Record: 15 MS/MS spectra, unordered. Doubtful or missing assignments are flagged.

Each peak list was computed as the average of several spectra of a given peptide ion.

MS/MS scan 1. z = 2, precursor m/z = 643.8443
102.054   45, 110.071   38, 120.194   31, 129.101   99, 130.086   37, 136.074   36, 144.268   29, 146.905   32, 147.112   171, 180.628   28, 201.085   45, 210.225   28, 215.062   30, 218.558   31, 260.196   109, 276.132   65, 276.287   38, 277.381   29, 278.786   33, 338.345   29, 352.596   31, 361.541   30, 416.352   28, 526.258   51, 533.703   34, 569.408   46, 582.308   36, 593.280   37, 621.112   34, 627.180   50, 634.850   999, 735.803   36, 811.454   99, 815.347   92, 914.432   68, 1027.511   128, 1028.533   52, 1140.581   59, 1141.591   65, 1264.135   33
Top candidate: QMLVSTYGFLK
Est. probability: 60%
Competing matches: LRREQQEAEK [10%]; other [30%]
Explained peaks, taking the likeliest candidate: y1-18 (129.10) | y1-17 (130.09) | imm. Y (136.07) | y1 (147.11) | y2 (260.20) | parent-18(2+) (634.85) | b9 (1027.51) | b10 (1140.58) | y10-17 (1141.59)

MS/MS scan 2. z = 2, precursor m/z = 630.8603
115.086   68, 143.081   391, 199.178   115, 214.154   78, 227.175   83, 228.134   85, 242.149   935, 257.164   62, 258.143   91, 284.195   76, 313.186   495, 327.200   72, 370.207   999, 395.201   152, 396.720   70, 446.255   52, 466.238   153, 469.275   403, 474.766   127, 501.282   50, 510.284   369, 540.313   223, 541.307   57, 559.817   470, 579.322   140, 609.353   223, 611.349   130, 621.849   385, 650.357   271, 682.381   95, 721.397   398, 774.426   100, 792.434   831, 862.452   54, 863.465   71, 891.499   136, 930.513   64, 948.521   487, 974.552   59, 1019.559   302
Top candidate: AVAAGVAWKIM[Oxidation]K
Est. probability: 70%
Competing matches: AAVAGVAWKIM[Oxidation]K [20%]
Explained peaks, taking the likeliest candidate: int AA-28 (115.09) | int AA (143.08) | a3 (214.15) | int AGV (228.13) | b3 (242.15) | b4 (313.19) | b5 (370.21) | y6(2+) (396.72) | y7(2+) (446.26) | b6 (469.28) | y8(2+) (474.77) | y9(2+) (510.28) | b7 (540.31) | b7 13C (541.31) | parent-18(2+) (621.85) | y5 (721.40) | y6 (792.43) | y7 (891.50) | y8 (948.52) | y9 (1019.56)

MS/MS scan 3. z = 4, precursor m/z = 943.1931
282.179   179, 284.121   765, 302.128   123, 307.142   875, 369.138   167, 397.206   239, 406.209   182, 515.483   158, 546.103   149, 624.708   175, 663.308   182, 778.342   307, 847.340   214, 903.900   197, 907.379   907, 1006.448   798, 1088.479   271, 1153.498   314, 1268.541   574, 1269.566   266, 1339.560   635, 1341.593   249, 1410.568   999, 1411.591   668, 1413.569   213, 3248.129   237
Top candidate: KKAHC[Carbamidomethyl]LSEVEHDTM[Oxidation]PADLPAIAADFVEDQEVC[Carbamidomethyl]K
Est. probability: 90%
Competing matches: none
Elemental formula: C160H253N43O56S3 | Calculated mass: 3768.7433 Da | Intensity explained: 61% | Taxon: Mus musculus
Explained peaks: int LPA (282.18) | int PAD (284.12) | y2 (307.14) | int AHC[Carbamidomethyl] (369.14) | int PADL (397.21) | y3 (406.21) | y5 (663.31) | y6 (778.34) | y7 (907.38) | y8 (1006.45) | y9 (1153.50) | y10 (1268.54) | y11 (1339.56)

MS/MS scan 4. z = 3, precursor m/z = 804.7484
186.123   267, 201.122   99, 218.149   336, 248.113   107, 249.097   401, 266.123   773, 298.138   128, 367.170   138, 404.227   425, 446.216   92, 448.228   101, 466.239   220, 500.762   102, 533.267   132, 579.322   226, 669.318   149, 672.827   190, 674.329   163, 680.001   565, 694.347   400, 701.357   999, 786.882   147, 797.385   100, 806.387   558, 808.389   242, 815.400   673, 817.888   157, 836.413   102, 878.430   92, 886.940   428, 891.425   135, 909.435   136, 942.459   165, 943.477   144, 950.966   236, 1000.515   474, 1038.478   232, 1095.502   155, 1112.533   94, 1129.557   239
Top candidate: FVKHQTVLDNTEGKNPAEWAK
Est. probability: 99%
Competing matches: none
Elemental formula: C108H166N30O33 | Calculated mass: 2411.2234 Da | Intensity explained: 68% | Taxon: Mus musculus
Explained peaks: int GK (186.12) | y2-17 (201.12) | y2 (218.15) | int HQ (266.12) | int PAE (298.14) | int HQT (367.17) | y3 (404.23) | int HQTV (466.24) | y9(2+) (500.76) | y4 (533.27) | y12(2+) (672.83) | y18(3+) (680.00) | y6 (701.36) | y14(2+) (786.88) | y7-18 (797.39) | y7 (815.40) | y15(2+) (836.41) | y16-17(2+) (878.43) | y16(2+) (886.94) | y17-17(2+) (942.46) | y17(2+) (950.97) | y9 (1000.52) | y10-17 (1112.53) | y10 (1129.56)

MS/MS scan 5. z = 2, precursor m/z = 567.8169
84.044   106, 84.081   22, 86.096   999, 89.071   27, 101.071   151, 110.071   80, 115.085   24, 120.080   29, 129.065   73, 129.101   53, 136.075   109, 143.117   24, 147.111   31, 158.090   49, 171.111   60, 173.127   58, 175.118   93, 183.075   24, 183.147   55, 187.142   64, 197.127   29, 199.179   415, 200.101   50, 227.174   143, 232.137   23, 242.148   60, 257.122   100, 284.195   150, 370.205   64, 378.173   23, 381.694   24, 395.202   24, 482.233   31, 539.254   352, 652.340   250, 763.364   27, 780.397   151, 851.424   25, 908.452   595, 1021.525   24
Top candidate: LLQAGEKYGR
Est. probability: 99%
Competing matches: none
Elemental formula: C50H83N15O15 | Calculated mass: 1133.6193 Da | Intensity explained: 76% | Taxon: Mus musculus
Explained peaks: imm. E-18 (84.04) | imm. K-17 (84.08) | imm. L/I (86.10) | imm. Q (101.07) | int AG (129.07) | imm. Y (136.08) | y1-17 (158.09) | y1 (175.12) | a2 (199.18) | int QA (200.10) | b2 (227.17) | y2 (232.14) | int LQ (242.15) | int QAG (257.12) | int LQAG (370.21) | y3-17 (378.17) | y7-18(2+) (381.69) | y3 (395.20) | y5 (652.34) | y7-17 (763.36) | y7 (780.40) | y8 (908.45) | y9 (1021.53)

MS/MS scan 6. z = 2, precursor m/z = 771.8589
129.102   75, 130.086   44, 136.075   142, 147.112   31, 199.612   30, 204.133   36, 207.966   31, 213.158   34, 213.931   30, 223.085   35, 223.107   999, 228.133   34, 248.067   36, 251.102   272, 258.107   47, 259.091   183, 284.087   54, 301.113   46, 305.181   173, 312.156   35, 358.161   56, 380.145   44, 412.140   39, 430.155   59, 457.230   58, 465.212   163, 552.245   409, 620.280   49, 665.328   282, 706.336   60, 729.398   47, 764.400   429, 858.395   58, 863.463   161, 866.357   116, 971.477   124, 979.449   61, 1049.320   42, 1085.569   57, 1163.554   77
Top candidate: SYEGDQVVISC[Carbamidomethyl]TGK
Est. probability: 99%
Competing matches: none
Elemental formula: C64H103N17O25S | Calculated mass: 1541.7032 Da | Intensity explained: 73%
Explained peaks: y1-18 (129.10) | y1-17 (130.09) | imm. Y (136.08) | y1 (147.11) | y2 (204.13) | int VI (213.16) | a2 (223.11) | int QV (228.13) | int SC[Carbamidomethyl] (248.07) | b2 (251.10) | int GDQ (301.11) | y3 (305.18) | b3 (380.15) | int EGDQ (430.16) | y4 (465.21) | y5 (552.25) | y6 (665.33) | y7 (764.40) | y8 (863.46)

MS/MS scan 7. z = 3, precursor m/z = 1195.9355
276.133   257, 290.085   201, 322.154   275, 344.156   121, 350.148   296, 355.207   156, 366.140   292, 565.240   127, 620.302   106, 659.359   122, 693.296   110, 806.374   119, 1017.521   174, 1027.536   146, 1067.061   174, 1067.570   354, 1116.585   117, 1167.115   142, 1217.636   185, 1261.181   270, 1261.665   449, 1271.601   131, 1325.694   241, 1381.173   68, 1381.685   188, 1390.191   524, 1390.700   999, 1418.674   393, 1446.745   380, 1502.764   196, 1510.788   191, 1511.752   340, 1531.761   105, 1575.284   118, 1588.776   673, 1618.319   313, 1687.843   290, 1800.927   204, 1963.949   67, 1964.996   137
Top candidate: YWSQQIEESTTVVTTKSAEIRDAETTLTELR
Est. probability: 60%
Competing matches: other [40%]
Explained peaks: a2 (322.15) | int SQQ (344.16) | b2 (350.15) | b4 (565.24) | b5 (693.30) | b6 (806.37) | y19(2+) (1067.57) | y23(2+) (1261.67) | y25-18(2+) (1381.69) | y25(2+) (1390.70) | b25-18(2+) (1418.67) | y27-17(2+) (1502.76) | y28(2+) (1575.28) | y15-17 (1687.84)

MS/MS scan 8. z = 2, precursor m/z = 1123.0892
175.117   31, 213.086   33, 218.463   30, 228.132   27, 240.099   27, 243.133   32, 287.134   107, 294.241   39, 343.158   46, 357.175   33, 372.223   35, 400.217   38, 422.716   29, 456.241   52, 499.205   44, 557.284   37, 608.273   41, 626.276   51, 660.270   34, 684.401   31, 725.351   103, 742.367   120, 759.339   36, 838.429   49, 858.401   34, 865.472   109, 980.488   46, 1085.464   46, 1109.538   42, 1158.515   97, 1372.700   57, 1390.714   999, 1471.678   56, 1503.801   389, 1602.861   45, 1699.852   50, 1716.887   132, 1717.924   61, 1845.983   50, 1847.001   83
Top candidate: TANLENVLPLAEDFTEILSR
Est. probability: 99%
Competing matches: none
Elemental formula: C99H161N25O34 | Calculated mass: 2244.1638 Da | Intensity explained: 75% | Taxon: Mus musculus
Explained peaks: y1 (175.12) | int NL (228.13) | int LE (243.13) | b3 (287.13) | int ENV (343.16) | int NLE (357.18) | a4 (372.22) | b4 (400.22) | int LENV (456.24) | b6-17 (626.28) | b7-17 (725.35) | b7 (742.37) | b8-17 (838.43) | y7 (865.47) | y8 (980.49) | y9 (1109.54) | y12-18 (1372.70) | y12 (1390.71) | y13 (1503.80) | y14 (1602.86) | y15 (1716.89)

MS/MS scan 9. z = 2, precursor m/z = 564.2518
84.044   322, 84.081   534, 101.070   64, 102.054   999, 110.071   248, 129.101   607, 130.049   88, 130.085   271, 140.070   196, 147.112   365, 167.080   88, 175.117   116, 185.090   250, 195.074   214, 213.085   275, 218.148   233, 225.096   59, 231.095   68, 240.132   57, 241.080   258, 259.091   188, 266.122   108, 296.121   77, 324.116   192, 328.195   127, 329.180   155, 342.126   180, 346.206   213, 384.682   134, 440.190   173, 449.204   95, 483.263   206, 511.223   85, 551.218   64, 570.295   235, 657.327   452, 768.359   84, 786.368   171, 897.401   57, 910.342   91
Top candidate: Q[Gln->pyro-Glu]TEESSHQAK
Est. probability: 99%
Competing matches: none
Elemental formula: C45H70N14O20 | Calculated mass: 1126.4891 Da | Intensity explained: 91% | Taxon: Mus musculus
Explained peaks: a1 (84.04) | imm. K-17 (84.08) | imm. Q (101.07) | imm. E (102.05) | imm. H (110.07) | y1-18 (129.10) | y1-17 (130.09) | y1 (147.11) | a2 (185.09) | b2-18 (195.07) | b2 (213.09) | y2 (218.15) | int SH (225.10) | int TE (231.10) | int EE-18 (241.08) | int EE (259.09) | int HQ (266.12) | b3-18 (324.12) | y3-18 (328.20) | y3-17 (329.18) | b3 (342.13) | y3 (346.21) | y7-18(2+) (384.68) | int SSHQ (440.19) | y8-18(2+) (449.20) | y4 (483.26) | y5 (570.30) | y6 (657.33) | y7-18 (768.36) | y7 (786.37) | y8-18 (897.40) | b8 (910.34)

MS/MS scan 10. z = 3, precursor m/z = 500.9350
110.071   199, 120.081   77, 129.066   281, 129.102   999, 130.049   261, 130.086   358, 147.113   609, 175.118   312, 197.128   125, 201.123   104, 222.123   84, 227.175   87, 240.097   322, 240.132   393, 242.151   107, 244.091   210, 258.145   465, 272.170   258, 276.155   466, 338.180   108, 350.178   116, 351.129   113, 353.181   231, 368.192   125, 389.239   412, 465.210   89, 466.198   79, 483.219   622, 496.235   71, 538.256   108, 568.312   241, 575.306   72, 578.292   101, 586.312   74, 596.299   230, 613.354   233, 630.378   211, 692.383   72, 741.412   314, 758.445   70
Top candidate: EKQDLEQQLIEK
Est. probability: 99%
Competing matches: none
Elemental formula: C64H109N17O24 | Calculated mass: 1499.7831 Da | Intensity explained: 63% | Taxon: Mus musculus
Explained peaks: y1-18 (129.10) | y1-17 (130.09) | y1 (147.11) | int LI (227.18) | b2-18 (240.13) | int QL (242.15) | int QD (244.09) | b2 (258.15) | y2 (276.16) | b3-18 (368.19) | y3 (389.24) | b4-18 (483.22) | b5-18 (596.30) | y5-17 (613.35) | y5 (630.38) | y6-17 (741.41) | y6 (758.45)

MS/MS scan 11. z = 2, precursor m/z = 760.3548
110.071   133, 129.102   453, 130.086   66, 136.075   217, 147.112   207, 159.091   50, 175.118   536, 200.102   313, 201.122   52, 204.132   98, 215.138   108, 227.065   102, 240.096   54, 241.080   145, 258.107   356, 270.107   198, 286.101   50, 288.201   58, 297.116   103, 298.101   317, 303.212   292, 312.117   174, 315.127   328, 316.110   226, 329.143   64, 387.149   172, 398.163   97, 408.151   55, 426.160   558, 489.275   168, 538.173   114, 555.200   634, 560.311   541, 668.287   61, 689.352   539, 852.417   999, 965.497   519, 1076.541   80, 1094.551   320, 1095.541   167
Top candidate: Q[Gln->pyro-Glu]DAQELYEAGEKR
Est. probability: 99%
Competing matches: none
Elemental formula: C64H98N18O25 | Calculated mass: 1518.6951 Da | Intensity explained: 80% | Taxon: Mus musculus
Explained peaks: imm. Y (136.08) | y1 (175.12) | int AQ (200.10) | b2 (227.07) | int QE-18 (240.10) | int QE (258.11) | a3 (270.11) | b3 (298.10) | y2 (303.21) | int DAQ (315.13) | int AQE (329.14) | int EAGE (387.15) | a4 (398.16) | b4-18 (408.15) | b4 (426.16) | y4 (489.28) | b5-17 (538.17) | b5 (555.20) | y5 (560.31) | b6 (668.29) | y6 (689.35) | y7 (852.42) | y8 (965.50) | y9-18 (1076.54) | y9 (1094.55) | y9 13C (1095.54)

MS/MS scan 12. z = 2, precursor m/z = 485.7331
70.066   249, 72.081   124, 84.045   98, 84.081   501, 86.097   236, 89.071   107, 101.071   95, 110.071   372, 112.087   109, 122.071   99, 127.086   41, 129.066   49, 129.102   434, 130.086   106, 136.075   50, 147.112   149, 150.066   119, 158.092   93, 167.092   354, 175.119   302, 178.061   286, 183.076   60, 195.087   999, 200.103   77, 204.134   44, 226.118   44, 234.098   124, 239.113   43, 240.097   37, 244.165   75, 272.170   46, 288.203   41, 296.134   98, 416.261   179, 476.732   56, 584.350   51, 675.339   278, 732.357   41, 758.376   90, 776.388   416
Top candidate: GHTEEELR
Est. probability: 99%
Competing matches: none
Elemental formula: C39H63N13O16 | Calculated mass: 969.4516 Da | Intensity explained: 41% | Taxon: Mus musculus
Explained peaks: imm. E-18 (84.05) | imm. L/I (86.10) | imm. H (110.07) | imm. R-17 (112.09) | y1-17 (158.09) | a2 (167.09) | y1 (175.12) | b2 (195.09) | int HT (239.11) | y2 (288.20) | b3 (296.13) | parent-18(2+) (476.73)

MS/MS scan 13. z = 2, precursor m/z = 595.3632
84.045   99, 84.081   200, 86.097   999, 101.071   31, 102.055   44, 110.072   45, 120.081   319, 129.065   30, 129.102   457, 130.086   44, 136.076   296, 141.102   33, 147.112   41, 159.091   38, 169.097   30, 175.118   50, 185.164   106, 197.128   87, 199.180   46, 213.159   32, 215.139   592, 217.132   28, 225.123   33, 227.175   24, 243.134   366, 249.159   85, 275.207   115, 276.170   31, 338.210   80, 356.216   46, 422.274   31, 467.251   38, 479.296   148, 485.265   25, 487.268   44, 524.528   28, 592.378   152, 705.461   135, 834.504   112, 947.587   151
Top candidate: EILELLGFKK
Est. probability: 99%
Competing matches: none
Elemental formula: C57H96N12O15 | Calculated mass: 1188.7118 Da | Intensity explained: 81% | Taxon: Mus musculus
Explained peaks: imm. E-18 (84.05) | imm. K-17 (84.08) | imm. L/I (86.10) | a1 (102.06) | imm. F (120.08) | y1-18 (129.10) | y1-17 (130.09) | y1 (147.11) | int IL-28 (199.18) | a2 (215.14) | b2-18 (225.12) | int IL (227.18) | b2 (243.13) | y2 (275.21) | int FK (276.17) | b3-18 (338.21) | b3 (356.22) | y3 (422.27) | b4-18 (467.25) | y4 (479.30) | y5 (592.38) | y6 (705.46) | y7 (834.50) | y8 (947.59)

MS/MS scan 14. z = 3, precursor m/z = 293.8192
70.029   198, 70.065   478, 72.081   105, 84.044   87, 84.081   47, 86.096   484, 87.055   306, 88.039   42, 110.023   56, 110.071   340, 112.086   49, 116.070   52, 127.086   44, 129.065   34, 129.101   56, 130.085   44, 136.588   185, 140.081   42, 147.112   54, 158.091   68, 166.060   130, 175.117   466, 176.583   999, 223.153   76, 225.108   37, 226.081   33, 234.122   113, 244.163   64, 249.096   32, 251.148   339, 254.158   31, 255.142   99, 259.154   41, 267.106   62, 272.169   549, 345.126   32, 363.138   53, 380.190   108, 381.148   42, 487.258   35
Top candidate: LHENNPR
Est. probability: 95%
Competing matches: none
Elemental formula: C36H58N14O12 | Calculated mass: 878.4359 Da | Intensity explained: 63% | Taxon: Mus musculus
Explained peaks: imm. P (70.07) | imm. E-18 (84.04) | imm. L/I (86.10) | imm. N (87.06) | imm. H (110.07) | imm. R-17 (112.09) | y2(2+) (136.59) | y1-17 (158.09) | y1 (175.12) | a2 (223.15) | int HE-18 (249.10) | b2 (251.15) | y2-18 (254.16) | y2-17 (255.14) | int HE (267.11) | y2 (272.17) | int HEN-18 (363.14) | b3 (380.19) | int HEN (381.15)

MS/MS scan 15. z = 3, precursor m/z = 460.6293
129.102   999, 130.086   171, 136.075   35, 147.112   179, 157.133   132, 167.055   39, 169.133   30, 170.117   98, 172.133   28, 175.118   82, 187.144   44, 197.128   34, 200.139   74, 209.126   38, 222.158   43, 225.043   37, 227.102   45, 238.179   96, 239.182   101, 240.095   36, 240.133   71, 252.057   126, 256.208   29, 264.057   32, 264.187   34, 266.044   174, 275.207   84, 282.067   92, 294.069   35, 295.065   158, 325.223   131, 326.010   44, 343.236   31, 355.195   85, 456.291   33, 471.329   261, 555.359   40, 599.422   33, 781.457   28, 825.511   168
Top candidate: KKQAVPEKPVKK
Est. probability: 99%
Competing matches: none
Elemental formula: C63H114N18O16 | Calculated mass: 1378.8660 Da | Intensity explained: 58% | Taxon: Mus musculus
Explained peaks: b2(2+) (129.10) | y1-17 (130.09) | y1 (147.11) | int VP-28 (169.13) | int VP (197.13) | int PE (227.10) | y2 (275.21) | int KPV (325.22) | int PEK (355.20) | b4 (456.29) | y4 (471.33) | b5 (555.36) | y5 (599.42) | b7 (781.46) | y7 (825.51)

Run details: The origin of the sample is Mus musculus. Peptides were fragmented with HCD.